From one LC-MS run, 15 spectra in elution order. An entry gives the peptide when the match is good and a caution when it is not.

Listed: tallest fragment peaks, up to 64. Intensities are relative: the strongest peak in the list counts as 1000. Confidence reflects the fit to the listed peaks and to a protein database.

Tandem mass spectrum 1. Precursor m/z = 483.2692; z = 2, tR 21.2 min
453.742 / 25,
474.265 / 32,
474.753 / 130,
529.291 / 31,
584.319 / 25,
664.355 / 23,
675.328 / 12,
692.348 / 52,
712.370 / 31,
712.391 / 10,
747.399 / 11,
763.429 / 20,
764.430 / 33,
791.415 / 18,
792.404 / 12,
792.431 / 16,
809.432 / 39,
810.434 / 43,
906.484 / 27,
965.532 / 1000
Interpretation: RPQFYVR (0.99)
Identified fragments:
  584.319 y4
  712.370 y5
  809.432 y6
  529.291 b4
  692.348 b5
  791.415 b6
  792.404 y6-NH3
  675.328 b5-NH3
  664.355 a5
  474.265 precursor-H2O 2+
  474.753 precursor-NH3 2+
  965.532 precursor

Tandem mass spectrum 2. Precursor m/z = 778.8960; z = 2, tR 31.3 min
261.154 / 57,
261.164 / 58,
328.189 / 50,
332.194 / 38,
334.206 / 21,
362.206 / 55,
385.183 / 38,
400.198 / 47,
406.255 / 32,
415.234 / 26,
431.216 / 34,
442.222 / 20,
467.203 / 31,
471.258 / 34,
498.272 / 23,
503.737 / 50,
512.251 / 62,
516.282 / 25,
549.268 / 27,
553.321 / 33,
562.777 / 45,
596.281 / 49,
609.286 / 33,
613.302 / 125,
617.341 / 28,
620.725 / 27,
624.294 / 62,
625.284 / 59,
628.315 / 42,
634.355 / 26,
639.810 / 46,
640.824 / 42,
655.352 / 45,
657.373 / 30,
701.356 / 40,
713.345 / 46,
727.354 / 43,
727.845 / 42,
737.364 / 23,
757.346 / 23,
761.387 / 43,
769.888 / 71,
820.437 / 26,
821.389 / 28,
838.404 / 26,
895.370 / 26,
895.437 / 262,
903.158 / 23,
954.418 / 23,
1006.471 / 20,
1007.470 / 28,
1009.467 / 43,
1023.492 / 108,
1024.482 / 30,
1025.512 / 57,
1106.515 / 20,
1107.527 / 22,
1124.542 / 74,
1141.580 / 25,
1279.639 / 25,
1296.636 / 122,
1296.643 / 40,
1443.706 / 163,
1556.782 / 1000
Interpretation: IFATTQGTLSHAN(-17.03)GR (0.70)
Identified fragments:
  400.198 y4
  624.294 y6
  737.364 y7
  838.404 y8
  895.437 y9
  1023.492 y10
  512.251 y10 2+
  1124.542 y11
  562.777 y11 2+
  613.302 y12 2+
  1296.636 y13
  1443.706 y14
  261.164 b2
  332.194 b3
  821.389 y8-NH3
  1006.471 y10-NH3
  503.737 y10-NH3 2+
  1106.515 y11-H2O
  1107.527 y11-NH3
  639.810 y13-H2O 2+
  713.345 y14-H2O 2+
  415.234 b4-H2O
  516.282 b5-H2O
  701.356 b7-H2O
  769.888 precursor-H2O 2+
  1556.782 precursor

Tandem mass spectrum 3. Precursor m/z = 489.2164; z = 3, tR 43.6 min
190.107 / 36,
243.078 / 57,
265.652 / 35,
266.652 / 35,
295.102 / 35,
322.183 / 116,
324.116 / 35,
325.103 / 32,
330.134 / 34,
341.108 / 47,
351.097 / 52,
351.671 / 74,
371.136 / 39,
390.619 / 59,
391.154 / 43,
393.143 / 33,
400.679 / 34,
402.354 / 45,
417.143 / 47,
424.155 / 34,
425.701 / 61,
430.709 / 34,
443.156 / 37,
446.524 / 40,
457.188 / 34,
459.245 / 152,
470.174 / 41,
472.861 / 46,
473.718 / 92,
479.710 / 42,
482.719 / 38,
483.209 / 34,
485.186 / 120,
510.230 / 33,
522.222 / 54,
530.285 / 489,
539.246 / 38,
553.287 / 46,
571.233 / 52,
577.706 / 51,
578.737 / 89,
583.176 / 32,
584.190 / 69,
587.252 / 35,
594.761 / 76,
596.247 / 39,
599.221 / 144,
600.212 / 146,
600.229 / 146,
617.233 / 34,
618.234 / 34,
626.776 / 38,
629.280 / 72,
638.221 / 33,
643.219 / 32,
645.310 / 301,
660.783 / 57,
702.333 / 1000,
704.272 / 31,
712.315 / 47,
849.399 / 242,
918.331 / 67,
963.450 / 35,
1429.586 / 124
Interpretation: QMENNFGDAHFR (0.99)
Identified fragments:
  322.183 y2
  459.245 y3
  530.285 y4
  645.310 y5
  702.333 y6
  351.671 y6 2+
  849.399 y7
  963.450 y8
  539.246 y9 2+
  446.524 y11 3+
  617.233 b5
  594.761 y10-H2O 2+
  243.078 b2-NH3
  371.136 b3-H2O
  485.186 b4-H2O
  599.221 b5-H2O
  600.212 b5-NH3
  918.331 b8-H2O
  483.209 precursor-H2O 3+

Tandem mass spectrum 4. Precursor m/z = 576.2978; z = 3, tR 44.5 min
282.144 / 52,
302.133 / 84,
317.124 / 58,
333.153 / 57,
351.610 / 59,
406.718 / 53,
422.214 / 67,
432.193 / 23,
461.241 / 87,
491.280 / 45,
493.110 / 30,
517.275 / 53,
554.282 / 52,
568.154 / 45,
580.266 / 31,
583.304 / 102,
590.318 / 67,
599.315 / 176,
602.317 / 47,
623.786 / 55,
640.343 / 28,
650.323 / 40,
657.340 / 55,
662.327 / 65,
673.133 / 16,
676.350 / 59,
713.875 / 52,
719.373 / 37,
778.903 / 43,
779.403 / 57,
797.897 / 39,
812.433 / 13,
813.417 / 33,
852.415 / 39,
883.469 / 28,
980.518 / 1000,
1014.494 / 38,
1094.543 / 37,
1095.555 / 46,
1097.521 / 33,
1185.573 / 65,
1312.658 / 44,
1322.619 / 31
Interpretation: ATEIFANPANVHEVSK (0.99)
Identified fragments:
  599.315 y5
  812.433 y7
  406.718 y7 2+
  883.469 y8
  980.518 y9
  1094.543 y10
  583.304 y11 2+
  1312.658 y12
  302.133 b3
  422.214 int. ANVH
  461.241 int. EIFA
  1095.555 y10 M+1

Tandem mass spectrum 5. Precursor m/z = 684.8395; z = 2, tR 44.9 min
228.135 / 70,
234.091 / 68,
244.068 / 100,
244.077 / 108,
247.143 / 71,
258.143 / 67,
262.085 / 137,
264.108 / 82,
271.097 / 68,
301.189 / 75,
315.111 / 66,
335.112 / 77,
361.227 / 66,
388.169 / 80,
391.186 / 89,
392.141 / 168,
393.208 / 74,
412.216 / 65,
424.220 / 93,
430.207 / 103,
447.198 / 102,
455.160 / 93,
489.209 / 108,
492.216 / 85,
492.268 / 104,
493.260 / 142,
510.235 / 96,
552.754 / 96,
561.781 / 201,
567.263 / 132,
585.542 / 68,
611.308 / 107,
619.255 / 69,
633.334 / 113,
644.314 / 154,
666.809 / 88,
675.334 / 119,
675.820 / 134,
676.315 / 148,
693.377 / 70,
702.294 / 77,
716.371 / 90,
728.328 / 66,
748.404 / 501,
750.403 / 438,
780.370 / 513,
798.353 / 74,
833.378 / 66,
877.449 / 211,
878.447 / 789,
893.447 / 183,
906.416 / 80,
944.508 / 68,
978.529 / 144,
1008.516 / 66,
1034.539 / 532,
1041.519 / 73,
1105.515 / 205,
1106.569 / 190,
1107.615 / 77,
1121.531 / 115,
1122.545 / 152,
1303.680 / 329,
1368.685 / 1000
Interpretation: FVNN(+0.98)LM(+15.99)WDGKK (0.45) / FVN(+0.98)NLM(+15.99)WDGKK (0.40) / FVNNLM(+15.99)WDGKK as its M+1 isotope (0.15)
Identified fragments for the first candidate:
  633.334 y5
  780.370 y6
  893.447 y7
  1122.545 y9
  611.308 y10 2+
  247.143 b2
  716.371 y6-CH4SO
  1105.515 y9-NH3
  552.754 y9-H2O 2+
  675.820 precursor-H2O 2+
  676.315 precursor-NH3 2+

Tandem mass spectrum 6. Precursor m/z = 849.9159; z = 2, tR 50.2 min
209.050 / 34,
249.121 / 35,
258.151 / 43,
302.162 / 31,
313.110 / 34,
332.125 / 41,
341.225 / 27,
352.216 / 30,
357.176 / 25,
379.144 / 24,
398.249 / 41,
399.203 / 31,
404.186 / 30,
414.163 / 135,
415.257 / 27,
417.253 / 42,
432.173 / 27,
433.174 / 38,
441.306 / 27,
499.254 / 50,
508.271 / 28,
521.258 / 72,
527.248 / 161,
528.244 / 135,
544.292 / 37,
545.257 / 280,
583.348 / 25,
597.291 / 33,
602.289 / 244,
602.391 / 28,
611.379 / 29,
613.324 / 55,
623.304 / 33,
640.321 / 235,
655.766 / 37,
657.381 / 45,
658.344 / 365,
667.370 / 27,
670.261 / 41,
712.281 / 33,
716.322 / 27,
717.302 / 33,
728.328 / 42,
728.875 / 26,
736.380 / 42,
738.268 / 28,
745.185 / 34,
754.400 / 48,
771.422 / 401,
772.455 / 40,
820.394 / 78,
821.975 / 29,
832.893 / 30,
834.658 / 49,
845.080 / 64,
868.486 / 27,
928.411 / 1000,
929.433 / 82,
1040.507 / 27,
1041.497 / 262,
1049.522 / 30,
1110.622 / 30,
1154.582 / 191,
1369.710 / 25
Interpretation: NESTIIIPNDPTN(+0.98)GGR (0.75) / NESTIIIPNDPTNGGR(+0.98) (0.05)
Too few site-determining ions to place the modification firmly.
Identified fragments for the first candidate:
  404.186 y4
  602.289 y6
  928.411 y9
  1041.497 y10
  521.258 y10 2+
  1154.582 y11
  432.173 b4
  545.257 b5
  658.344 b6
  771.422 b7
  868.486 b8
  313.110 b3-H2O
  414.163 b4-H2O
  527.248 b5-H2O
  640.321 b6-H2O
  754.400 b7-NH3
  415.257 int. STII
  441.306 int. TIII

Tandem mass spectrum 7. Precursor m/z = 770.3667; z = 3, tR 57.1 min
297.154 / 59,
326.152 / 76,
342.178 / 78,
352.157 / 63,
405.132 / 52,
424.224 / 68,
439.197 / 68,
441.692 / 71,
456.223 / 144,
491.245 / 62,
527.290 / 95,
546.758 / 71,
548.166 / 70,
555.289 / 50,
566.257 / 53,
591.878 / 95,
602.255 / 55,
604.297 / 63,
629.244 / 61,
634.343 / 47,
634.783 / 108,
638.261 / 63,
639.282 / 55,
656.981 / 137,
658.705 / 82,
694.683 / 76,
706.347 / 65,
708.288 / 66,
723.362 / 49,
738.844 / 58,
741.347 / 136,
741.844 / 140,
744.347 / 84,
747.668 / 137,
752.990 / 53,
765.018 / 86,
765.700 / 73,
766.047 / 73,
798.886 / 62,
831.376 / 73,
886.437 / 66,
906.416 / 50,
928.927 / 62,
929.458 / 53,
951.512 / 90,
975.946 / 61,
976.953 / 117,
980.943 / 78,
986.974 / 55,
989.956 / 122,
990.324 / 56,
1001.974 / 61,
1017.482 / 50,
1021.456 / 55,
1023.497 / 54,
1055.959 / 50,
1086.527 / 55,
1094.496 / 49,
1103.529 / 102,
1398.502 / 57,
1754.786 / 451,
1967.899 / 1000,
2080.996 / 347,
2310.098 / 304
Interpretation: NNINVC(+57.02)INVHN(+0.98)SYNYVNTR (0.30) / NNINVC(+57.02)INVHNSYN(+0.98)YVNTR (0.25) / NNINVC(+57.02)INVHNSYNYVN(+0.98)TR (0.15)
Too few site-determining ions to place the modification firmly.
Identified fragments for the first candidate:
  929.458 y7
  566.257 y9 2+
  634.783 y10 2+
  741.347 y12 2+
  1754.786 y14
  1967.899 y16
  2080.996 y17
  342.178 b3
  456.223 b4
  555.289 b5
  634.343 y5-H2O
  975.946 y16-NH3 2+
  439.197 b4-NH3
  1023.497 b9-H2O
  741.844 y12 2+ M+1

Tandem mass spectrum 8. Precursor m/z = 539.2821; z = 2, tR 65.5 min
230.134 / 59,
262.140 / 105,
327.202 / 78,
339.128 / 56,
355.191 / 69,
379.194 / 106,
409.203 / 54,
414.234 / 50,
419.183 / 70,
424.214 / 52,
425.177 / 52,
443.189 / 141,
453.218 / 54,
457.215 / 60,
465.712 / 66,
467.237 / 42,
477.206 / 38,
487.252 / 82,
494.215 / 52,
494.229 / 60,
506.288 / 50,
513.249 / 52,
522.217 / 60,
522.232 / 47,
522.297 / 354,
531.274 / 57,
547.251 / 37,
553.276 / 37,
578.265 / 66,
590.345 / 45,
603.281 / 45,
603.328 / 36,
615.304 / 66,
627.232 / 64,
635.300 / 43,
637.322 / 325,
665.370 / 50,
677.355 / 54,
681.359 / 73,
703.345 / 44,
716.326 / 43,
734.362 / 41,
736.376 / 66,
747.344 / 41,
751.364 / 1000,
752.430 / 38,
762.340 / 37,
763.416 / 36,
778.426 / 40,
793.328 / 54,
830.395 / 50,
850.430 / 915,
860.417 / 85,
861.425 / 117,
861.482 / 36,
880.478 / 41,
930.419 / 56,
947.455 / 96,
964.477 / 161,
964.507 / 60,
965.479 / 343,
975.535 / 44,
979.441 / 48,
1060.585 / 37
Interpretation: LNVNN(+0.98)LFDK (0.99)
Identified fragments:
  262.140 y2
  409.203 y3
  522.297 y4
  637.322 y5
  751.364 y6
  850.430 y7
  964.477 y8
  327.202 b3
  947.455 y8-NH3
  424.214 b4-NH3
  443.189 int. NVNN(+0.98)

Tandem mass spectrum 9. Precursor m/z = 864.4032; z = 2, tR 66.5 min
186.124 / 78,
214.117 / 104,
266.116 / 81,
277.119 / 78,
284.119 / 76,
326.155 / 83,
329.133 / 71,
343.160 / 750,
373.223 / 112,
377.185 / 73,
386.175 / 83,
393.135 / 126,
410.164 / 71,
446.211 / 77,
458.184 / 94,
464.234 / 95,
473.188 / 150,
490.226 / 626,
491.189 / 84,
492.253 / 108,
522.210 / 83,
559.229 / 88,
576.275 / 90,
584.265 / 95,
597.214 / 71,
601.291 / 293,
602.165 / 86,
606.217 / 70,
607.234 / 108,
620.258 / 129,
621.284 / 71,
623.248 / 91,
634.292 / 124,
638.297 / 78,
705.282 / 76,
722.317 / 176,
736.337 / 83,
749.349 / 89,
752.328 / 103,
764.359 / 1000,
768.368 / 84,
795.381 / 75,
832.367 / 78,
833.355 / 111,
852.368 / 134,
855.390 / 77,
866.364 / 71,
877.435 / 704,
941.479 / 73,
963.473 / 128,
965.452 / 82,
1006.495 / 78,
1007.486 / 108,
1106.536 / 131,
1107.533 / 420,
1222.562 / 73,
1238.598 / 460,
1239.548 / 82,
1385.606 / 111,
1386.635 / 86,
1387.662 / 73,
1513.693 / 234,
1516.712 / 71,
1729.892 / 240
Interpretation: no reliable match

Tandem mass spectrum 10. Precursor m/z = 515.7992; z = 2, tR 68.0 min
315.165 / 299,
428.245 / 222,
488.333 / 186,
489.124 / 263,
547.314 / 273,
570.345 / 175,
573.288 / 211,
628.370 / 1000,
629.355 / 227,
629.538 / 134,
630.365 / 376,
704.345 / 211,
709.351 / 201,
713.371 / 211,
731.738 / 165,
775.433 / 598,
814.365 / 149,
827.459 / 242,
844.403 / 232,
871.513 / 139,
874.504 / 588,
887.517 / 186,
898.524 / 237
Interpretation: GVVFISIAD(-18.01)K (0.80) / GVVFIS(-18.01)IADK (0.05)
Too few site-determining ions to place the modification firmly.
Identified fragments for the first candidate:
  315.165 y3
  428.245 y4
  628.370 y6
  775.433 y7
  874.504 y8

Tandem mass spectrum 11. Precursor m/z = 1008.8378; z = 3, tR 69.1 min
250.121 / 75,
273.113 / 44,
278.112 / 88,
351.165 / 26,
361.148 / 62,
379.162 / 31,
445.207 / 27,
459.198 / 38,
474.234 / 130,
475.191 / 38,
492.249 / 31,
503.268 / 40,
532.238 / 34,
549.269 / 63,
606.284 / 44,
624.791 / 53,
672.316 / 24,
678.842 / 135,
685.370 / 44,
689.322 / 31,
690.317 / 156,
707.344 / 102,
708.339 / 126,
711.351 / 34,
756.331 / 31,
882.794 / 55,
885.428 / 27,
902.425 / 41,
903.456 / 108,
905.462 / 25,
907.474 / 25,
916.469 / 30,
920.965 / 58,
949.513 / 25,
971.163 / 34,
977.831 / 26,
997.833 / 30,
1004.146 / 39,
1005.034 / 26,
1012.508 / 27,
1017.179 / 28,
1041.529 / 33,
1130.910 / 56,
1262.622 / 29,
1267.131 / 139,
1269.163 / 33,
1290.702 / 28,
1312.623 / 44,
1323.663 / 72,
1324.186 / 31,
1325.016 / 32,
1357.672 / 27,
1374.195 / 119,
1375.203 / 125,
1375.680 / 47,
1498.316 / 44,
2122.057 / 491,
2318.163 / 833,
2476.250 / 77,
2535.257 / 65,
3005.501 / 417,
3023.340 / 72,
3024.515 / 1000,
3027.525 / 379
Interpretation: NYTIGGTPVPGQSPN(+0.98)AIPNPDLKWEETK (0.45) / NYTIGGTPVPGQ(+0.98)SPNAIPNPDLKWEETK (0.30)
Too few site-determining ions to place the modification firmly.
Identified fragments for the first candidate:
  678.842 y11 2+
  2122.057 y19
  2318.163 y21
  2476.250 y23
  1267.131 y24 2+
  1323.663 y25 2+
  1374.195 y26 2+
  278.112 b2
  379.162 b3
  492.249 b4
  549.269 b5
  606.284 b6
  707.344 b7
  903.456 b9
  916.469 y7-NH3
  361.148 b3-H2O
  474.234 b4-H2O
  532.238 b5-NH3
  689.322 b7-H2O
  690.317 b7-NH3
  250.121 a2
  351.165 a3

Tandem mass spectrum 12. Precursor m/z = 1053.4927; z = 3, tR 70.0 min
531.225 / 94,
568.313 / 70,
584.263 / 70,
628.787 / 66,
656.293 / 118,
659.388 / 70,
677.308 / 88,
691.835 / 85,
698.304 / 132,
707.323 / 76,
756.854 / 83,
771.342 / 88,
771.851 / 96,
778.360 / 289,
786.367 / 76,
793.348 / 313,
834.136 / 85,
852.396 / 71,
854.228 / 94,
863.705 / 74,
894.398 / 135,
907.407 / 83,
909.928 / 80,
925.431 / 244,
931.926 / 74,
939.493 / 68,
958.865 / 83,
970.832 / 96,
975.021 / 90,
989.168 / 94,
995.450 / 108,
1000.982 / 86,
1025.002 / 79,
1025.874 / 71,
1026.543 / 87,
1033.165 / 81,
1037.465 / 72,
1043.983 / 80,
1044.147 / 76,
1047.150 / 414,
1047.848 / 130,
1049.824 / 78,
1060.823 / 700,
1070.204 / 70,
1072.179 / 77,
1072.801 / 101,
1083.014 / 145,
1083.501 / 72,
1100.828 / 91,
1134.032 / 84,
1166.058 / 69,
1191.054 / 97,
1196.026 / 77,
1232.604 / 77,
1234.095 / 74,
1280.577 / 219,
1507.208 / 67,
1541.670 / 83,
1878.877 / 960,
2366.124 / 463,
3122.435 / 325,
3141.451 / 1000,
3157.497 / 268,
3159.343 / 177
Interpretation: WAADSYVTTN(+0.98)GLPIQQTGNSQFTGDDTAAK (0.90)
Identified fragments:
  677.308 y7
  778.360 y8
  925.431 y9
  656.293 y13 2+
  1878.877 y18
  1025.002 y20 2+
  2366.124 y23
  531.225 b5
  793.348 b7
  894.398 b8
  995.450 b9
  1280.577 b12
  907.407 y9-H2O
  698.304 y14-NH3 2+
  568.313 int. PIQQT

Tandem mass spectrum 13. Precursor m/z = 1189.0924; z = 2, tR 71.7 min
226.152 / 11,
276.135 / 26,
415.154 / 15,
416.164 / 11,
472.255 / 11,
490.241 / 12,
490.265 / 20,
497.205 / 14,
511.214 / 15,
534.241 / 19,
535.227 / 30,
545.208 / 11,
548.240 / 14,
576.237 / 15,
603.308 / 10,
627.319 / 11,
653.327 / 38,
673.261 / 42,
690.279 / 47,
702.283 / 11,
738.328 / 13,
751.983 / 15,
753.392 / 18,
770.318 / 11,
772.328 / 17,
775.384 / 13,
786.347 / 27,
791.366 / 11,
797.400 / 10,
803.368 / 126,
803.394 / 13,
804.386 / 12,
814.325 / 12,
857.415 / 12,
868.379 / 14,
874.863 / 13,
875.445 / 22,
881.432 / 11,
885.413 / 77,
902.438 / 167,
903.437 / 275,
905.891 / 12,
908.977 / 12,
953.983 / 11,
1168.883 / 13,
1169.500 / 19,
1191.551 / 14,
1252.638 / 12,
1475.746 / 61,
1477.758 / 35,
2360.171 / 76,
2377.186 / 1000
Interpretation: NANDFQIVPQAGLAGEVYQTNK (0.90)
Identified fragments:
  490.265 y4
  653.327 y5
  881.432 y7
  1475.746 y14
  415.154 b4
  690.279 b6
  803.368 b7
  902.438 b8
  472.255 y4-H2O
  545.208 b5-NH3
  673.261 b6-NH3
  786.347 b7-NH3
  885.413 b8-NH3
  2377.186 precursor

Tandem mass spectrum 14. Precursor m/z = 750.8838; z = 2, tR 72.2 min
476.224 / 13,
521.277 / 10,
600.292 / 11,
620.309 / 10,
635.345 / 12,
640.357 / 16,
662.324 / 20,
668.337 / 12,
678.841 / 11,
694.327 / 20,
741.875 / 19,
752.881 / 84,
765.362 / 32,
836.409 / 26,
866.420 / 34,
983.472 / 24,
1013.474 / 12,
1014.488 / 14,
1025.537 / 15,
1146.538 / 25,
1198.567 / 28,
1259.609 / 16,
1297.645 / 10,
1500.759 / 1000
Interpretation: RGFDVSGFFQGVGK (0.90)
Identified fragments:
  635.345 y6
  1025.537 y10
  476.224 b4
  662.324 b6
  866.420 b8
  1013.474 b9
  1198.567 b11
  1297.645 b12
  741.875 precursor-H2O 2+
  1500.759 precursor

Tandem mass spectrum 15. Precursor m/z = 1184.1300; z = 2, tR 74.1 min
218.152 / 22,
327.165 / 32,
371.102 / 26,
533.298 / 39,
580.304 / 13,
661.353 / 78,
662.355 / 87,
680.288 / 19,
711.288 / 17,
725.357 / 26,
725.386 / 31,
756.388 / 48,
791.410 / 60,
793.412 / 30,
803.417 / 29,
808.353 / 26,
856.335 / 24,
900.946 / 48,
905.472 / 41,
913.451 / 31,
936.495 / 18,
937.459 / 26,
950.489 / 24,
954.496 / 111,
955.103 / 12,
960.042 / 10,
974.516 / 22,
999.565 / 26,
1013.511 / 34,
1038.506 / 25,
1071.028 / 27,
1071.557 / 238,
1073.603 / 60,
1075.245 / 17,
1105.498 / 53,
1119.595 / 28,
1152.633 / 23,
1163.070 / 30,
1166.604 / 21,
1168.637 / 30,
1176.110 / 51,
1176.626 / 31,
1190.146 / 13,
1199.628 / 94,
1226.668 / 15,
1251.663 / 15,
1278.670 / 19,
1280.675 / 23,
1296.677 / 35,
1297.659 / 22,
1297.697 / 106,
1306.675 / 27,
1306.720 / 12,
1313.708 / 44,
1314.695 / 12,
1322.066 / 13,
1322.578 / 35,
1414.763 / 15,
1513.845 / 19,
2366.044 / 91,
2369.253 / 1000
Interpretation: LLLDDNGNVTLGAPAIEGASVEAK (0.90)
Identified fragments:
  218.152 y2
  533.298 y5
  661.353 y7
  974.516 y10
  1071.557 y11
  1199.628 y13
  1071.028 y22 2+
  954.496 b9
  1168.637 b11
  1296.677 b13
  936.495 b9-H2O
  937.459 b9-NH3
  1038.506 b10-NH3
  1278.670 b13-H2O

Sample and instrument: Sample organism: Flavobacterium johnsoniae. Sample conditions: medium: CYE medium. The digest was prepared with trypsin. Recorded on timsTOF Pro.